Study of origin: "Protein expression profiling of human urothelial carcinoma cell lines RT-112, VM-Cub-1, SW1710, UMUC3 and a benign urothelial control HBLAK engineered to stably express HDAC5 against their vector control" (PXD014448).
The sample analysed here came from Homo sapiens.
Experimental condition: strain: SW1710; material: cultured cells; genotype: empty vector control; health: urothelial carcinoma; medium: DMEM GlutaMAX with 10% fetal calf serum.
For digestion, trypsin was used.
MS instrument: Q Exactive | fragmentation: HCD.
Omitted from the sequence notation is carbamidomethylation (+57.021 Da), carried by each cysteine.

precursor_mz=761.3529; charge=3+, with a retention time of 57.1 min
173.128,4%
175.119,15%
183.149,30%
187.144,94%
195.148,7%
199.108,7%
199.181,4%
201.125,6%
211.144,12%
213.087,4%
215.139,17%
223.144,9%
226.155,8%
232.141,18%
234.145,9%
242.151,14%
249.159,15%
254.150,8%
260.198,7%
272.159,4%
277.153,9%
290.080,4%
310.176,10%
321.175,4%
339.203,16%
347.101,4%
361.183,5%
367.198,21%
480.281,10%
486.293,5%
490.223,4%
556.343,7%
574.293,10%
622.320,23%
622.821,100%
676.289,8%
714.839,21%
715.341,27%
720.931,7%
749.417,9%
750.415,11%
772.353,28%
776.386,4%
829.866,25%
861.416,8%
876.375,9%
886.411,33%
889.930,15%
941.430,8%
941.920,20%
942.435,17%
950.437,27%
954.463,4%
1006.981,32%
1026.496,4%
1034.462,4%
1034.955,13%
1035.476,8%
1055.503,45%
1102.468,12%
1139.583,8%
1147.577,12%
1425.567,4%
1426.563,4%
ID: TLCEGPQRFEEYEYLGYK (confidence 90%)
PTMs: only the fixed ones
Formula: C103H148N24O33S
Backbone bonds with an ion: 8 of 17
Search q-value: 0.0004
From protein: Prolyl 3-hydroxylase 2 (P3H2, Q8IVL5)
Residues: 249-266
Observed mass: 2281.037 Da
Order not shown by the fragments: T1-L2, P6-R8, F9-Y14, Y17-K18
Interpreted peaks: 187.14 a2 | 215.14 b2 | 310.18 y2 | 347.10 int(CEG) | 367.20 y3 | 480.28 y4 | 861.42 y13++ | 889.93 y14++ | 942.44 b8 | 954.46 y15++ | 1034.46 y16++